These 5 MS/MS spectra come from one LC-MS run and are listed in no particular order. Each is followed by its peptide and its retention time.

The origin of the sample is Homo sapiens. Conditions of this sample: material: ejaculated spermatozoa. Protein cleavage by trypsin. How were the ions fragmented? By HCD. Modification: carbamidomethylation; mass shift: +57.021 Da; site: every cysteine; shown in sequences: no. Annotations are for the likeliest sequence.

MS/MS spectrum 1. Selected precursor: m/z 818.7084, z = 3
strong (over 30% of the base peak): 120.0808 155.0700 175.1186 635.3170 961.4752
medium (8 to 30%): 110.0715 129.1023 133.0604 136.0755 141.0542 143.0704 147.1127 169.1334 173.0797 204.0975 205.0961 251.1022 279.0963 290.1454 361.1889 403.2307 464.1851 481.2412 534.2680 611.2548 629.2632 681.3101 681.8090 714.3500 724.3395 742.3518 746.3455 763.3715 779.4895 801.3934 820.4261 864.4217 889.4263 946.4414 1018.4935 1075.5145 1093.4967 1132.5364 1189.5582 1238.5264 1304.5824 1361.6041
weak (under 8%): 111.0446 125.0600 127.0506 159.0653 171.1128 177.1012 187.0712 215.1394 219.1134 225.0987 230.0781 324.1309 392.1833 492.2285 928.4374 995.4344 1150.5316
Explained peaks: 110.0715: imm H, 120.0808: imm F, 175.1186: y1, 177.1012: internal FG-CO, 187.0712: b2, 205.0961: internal FG, 219.1134: internal AF, 225.0987: internal HS, 230.0781: internal GDG, 290.1454: y2, 324.1309: b3, 403.2307: y3, 464.1851: b5-H2O, 481.2412: y8++, 534.2680: y4, 611.2548: b6-H2O, 629.2632: b6, 635.3170: y5, 681.3101: y14++, 681.8090: y14++ 13C, 724.3395: b7-H2O, 742.3518: b7, 746.3455: y6-NH3, 763.3715: y6, 864.4217: y7, 889.4263: b8, 928.4374: b9-H2O, 946.4414: b9, 961.4752: y8, 1018.4935: y9, 1075.5145: y10, 1093.4967: b10, 1132.5364: y11, 1150.5316: b11, 1189.5582: y12, 1304.5824: y13, 1361.6041: y14
Putative peptide: AN(+0.98)HSAFLFGFGDGGGGPTQTMLDR
Reliability: 99%
RT (min): 98.2

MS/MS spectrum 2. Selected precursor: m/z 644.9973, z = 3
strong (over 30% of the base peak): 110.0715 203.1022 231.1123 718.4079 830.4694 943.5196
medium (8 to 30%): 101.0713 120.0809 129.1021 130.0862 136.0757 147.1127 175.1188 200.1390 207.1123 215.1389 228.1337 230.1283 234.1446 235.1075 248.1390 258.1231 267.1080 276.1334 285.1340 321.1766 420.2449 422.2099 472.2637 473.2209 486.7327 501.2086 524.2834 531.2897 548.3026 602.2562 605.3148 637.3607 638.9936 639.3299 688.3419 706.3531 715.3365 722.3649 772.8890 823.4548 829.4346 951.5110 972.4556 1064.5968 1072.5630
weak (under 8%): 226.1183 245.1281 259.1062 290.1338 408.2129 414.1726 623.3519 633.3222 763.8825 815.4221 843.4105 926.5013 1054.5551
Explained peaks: 101.0713: a1, 110.0715: imm H, 120.0809: imm F, 129.1021: y1-H2O, 130.0862: y1-NH3, 147.1127: y1, 200.1390: internal QV-CO, 207.1123: internal SF-CO, 215.1389: internal LT, 226.1183: internal PQ, 228.1337: internal QV, 234.1446: y2, 235.1075: internal SF, 248.1390: a2, 258.1231: b2-H2O, 259.1062: b2-NH3, 267.1080: internal HE, 276.1334: b2, 285.1340: internal FH, 321.1766: y3, 420.2449: y4, 422.2099: b7-H2O++, 472.2637: y9++, 486.7327: b8-H2O++, 501.2086: internal SFHE, 524.2834: internal PQGLQ, 548.3026: y5, 605.3148: y11++, 623.3519: internal PQGLQV, 638.9936: p-H2O+++, 639.3299: p-H2O+++ 13C, 706.3531: b6-H2O, 718.4079: y7, 722.3649: y13++, 763.8825: y14-H2O++, 772.8890: y14++, 829.4346: y15++, 843.4105: b7-H2O, 926.5013: y9-NH3, 943.5196: y9, 972.4556: b8-H2O, 1054.5551: y10-H2O, 1072.5630: y10
Putative peptide: QFLTSFHEPQGLQVSSK
Reliability: 99%
RT (min): 86.5

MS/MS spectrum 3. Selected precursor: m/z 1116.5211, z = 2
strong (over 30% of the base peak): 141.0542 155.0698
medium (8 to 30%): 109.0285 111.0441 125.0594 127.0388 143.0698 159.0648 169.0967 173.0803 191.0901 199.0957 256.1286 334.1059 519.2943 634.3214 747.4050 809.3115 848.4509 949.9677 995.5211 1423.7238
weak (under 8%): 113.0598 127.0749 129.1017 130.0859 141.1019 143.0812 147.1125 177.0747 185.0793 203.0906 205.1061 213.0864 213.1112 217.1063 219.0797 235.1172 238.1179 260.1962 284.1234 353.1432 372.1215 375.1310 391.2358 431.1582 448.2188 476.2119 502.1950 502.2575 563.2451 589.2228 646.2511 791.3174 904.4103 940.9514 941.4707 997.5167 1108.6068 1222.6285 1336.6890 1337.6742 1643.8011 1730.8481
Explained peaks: 129.1017: y1-H2O, 130.0859: y1-NH3, 147.1125: y1, 219.0797: b2, 238.1179: internal PAS-H2O, 256.1286: internal PAS, 260.1962: y2, 284.1234: internal DPA, 334.1059: b3, 375.1310: internal DQM, 391.2358: y3, 431.1582: b4, 476.2119: internal PASGY, 502.1950: b5, 519.2943: y4, 563.2451: internal PASGYS, 589.2228: b6, 634.3214: y5, 646.2511: b7, 747.4050: y6, 809.3115: b8, 848.4509: y7, 949.9677: y17++, 995.5211: y8, 1108.6068: y9, 1336.6890: y11, 1423.7238: y12, 1643.8011: y14, 1730.8481: y15
Putative peptide: SMDPASGYSNNIFTIDQMLK
Reliability: 99%
RT (min): 100.9

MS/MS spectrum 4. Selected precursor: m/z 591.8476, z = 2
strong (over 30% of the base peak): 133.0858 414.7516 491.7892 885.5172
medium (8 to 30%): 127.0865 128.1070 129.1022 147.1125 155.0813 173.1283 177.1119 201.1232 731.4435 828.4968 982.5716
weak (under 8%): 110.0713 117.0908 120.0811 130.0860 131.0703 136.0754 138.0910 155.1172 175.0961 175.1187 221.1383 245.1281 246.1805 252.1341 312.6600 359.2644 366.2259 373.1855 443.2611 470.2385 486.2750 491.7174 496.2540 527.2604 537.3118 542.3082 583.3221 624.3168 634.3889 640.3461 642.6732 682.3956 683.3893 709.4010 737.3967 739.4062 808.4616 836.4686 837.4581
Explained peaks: 120.0811: imm F, 127.0865: internal PG-CO, 129.1022: y1-H2O, 130.0860: y1-NH3, 147.1125: y1, 155.0813: internal PG, 173.1283: a2, 201.1232: b2, 245.1281: internal PF, 246.1805: y2, 252.1341: internal PGP, 359.2644: y3, 366.2259: y6++, 373.1855: internal PFQ, 414.7516: y7++, 443.2611: y8++, 470.2385: internal PPFQ, 491.7892: y9++, 496.2540: internal PGPPF, 542.3082: y10++, 583.3221: internal PPFQI, 624.3168: internal PGPPFQ, 634.3889: y5, 682.3956: internal PPFQIV, 731.4435: y6, 828.4968: y7, 885.5172: y8, 982.5716: y9
Putative peptide: VTPGPPFQIVK
Reliability: 99%
RT (min): 87.7

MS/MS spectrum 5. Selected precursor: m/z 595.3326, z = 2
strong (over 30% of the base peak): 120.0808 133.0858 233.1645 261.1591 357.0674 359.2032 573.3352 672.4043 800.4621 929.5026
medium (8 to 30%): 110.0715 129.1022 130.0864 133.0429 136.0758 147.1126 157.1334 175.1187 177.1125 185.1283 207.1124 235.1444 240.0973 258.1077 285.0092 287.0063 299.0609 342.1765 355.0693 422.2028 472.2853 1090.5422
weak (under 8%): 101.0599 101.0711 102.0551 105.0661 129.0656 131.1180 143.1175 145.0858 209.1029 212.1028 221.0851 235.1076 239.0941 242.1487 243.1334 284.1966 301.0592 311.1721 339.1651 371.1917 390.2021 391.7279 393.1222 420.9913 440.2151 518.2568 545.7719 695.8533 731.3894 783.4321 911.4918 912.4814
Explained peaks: 101.0711: imm Q, 102.0551: imm E, 120.0808: imm F, 175.1187: y1, 233.1645: a2, 240.0973: internal EQ-H2O, 243.1334: internal IE, 258.1077: internal EQ, 261.1591: b2, 342.1765: y3-NH3, 359.2032: y3, 371.1917: internal IEQ, 390.2021: b3, 391.7279: y7-H2O++, 472.2853: y4, 518.2568: b4, 573.3352: y5, 672.4043: y6, 783.4321: y7-NH3, 800.4621: y7, 911.4918: b8-NH3, 912.4814: y8-NH3, 929.5026: y8
Putative peptide: FIEQVTIPSR
Reliability: 99%
RT (min): 77.4